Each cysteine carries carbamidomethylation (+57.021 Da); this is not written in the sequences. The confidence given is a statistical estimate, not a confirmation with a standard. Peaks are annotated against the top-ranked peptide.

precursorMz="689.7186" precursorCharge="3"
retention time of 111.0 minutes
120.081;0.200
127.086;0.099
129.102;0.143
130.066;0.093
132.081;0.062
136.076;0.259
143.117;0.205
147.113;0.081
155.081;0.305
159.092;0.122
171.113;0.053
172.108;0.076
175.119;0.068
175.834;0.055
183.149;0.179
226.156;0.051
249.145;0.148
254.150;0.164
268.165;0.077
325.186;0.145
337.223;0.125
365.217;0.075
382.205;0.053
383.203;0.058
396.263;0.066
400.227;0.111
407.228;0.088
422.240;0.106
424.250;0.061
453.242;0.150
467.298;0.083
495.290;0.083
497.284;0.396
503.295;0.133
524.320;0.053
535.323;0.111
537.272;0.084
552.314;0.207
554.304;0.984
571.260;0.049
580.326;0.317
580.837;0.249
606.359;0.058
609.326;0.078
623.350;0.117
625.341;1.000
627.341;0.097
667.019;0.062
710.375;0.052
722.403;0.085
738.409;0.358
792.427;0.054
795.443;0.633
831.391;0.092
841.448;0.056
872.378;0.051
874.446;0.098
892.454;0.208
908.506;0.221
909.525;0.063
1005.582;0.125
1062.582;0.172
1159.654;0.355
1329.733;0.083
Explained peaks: 127.09 is int PG-CO, 143.12 is a2+, 155.08 is int PG, 171.11 is b2+, 175.12 is y1+, 249.15 is y5++, 254.15 is int PGV, 268.17 is b3+, 325.19 is b4+, 365.22 is int PGPL, 382.21 is int PGVAG, 383.20 is y4-NH3+, 396.26 is a5+, 400.23 is y4+, 422.24 is int PGPLG, 424.25 is b5+, 453.24 is int PGVAGA, 467.30 is a6+, 495.29 is b6+, 497.28 is y5+, 503.30 is y11++, 524.32 is a7+, 535.32 is int PGPLGI, 537.27 is y6-NH3+, 552.31 is b7+, 554.30 is y6+, 580.33 is y13++, 623.35 is b8+, 625.34 is y7+, 795.44 is y9+, 1005.58 is y11+, 1159.65 is y13+
First choice: GLPGVAGAVGEPGPLGIAGPPGAR
Match confidence: confident
Close rivals: none
Modified residues: none
Elemental formula: C92H151N27O27
Calculated mass: 2066.1273 Da
Matched intensity: 64%
Bond coverage: 15 of 23
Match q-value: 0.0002
Taxon: Homo sapiens

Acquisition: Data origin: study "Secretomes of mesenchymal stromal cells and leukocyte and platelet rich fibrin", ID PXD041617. The specimen is from Homo sapiens. The study compares the secreted proteome of human bone marrow mesenchymal stromal cells with that of leukocyte- and platelet-rich fibrin, an established growth-factor therapy, in the context of wound healing and regeneration. Conditioned media from three donors per group were analysed by label-free quantitative proteomics, with an additional pooled sample per group. Sample details: material: L-PRF conditioned medium; extract: conditioned medium, 3 kDa ultrafiltration. The digest was prepared with trypsin. Tandem mass spectra were obtained on LTQ Orbitrap Elite by means of HCD fragmentation.